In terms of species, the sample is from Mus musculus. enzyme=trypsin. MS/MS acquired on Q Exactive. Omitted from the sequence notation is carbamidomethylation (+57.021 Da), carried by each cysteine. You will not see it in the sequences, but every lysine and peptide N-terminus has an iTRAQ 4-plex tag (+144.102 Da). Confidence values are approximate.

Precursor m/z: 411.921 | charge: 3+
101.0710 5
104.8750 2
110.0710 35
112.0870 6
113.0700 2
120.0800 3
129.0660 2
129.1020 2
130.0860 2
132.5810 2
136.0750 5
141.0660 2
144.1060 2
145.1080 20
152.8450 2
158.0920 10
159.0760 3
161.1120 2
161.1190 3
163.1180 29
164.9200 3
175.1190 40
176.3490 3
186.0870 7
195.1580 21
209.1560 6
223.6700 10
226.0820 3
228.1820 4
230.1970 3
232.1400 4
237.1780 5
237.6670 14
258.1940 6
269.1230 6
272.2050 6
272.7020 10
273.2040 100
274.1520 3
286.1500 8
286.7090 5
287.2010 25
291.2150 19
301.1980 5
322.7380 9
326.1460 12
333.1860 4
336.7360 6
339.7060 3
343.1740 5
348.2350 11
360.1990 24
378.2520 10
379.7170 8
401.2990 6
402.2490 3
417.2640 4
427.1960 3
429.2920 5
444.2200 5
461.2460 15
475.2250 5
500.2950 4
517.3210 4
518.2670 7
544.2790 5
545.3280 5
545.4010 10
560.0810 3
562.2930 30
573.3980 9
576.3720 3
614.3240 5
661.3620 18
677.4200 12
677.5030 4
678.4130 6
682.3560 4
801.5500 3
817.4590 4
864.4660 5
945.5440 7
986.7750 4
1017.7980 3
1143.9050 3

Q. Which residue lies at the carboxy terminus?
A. That is arginine (R).

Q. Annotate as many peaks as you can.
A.
101.0710	Imm-Q
112.0870	Imm-R-NH3
145.1080	tag ion
158.0920	y1-NH3+
175.1190	y1+
209.1560	b1++
237.6670	b2++
286.1500	y2-NH3+
287.2010	b3++
336.7360	b4++
343.1740	y3-NH3+
360.1990	y3+
378.2520	b5-H2O++
444.2200	y4-NH3+
461.2460	y4+
544.2790	y5-H2O+
545.4010	a3+
562.2930	y5+
573.3980	b3+
661.3620	y6+
817.4590	y8+

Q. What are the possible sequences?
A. KGVVTTGQR - 99%

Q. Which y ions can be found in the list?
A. y1, y3, y4, y5, y6 and y8.

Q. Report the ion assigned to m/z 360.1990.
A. m/z 360.1990 is due to y3+, that is, the last 3 residues (GQR), charge 1+.

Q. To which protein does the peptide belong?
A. Prostaglandin F2 receptor negative regulator (Ptgfrn, Q9WV91), residues 752 to 760.